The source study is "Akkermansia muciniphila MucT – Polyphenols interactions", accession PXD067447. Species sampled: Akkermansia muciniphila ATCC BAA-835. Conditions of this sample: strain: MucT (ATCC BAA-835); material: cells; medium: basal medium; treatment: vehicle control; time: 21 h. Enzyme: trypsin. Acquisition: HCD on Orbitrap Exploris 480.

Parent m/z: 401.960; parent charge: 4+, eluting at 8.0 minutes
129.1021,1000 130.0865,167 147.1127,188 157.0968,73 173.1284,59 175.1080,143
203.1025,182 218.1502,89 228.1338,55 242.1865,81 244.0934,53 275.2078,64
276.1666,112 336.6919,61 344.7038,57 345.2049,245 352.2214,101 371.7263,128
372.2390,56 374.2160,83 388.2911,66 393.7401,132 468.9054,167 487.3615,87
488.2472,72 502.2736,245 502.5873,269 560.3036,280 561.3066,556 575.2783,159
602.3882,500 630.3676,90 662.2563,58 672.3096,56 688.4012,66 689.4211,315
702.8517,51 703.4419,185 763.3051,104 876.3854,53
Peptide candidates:
  VTSDRC[+71.0371]ELKQQAR (confidence 35%)
Precursor neutral mass: 1603.811 Da
Identified fragments:
502.5873,y12+++
502.2736,y4
468.9054,y11+++
630.3676,y5
374.2160,y3
173.1284,a2
702.8517,y11++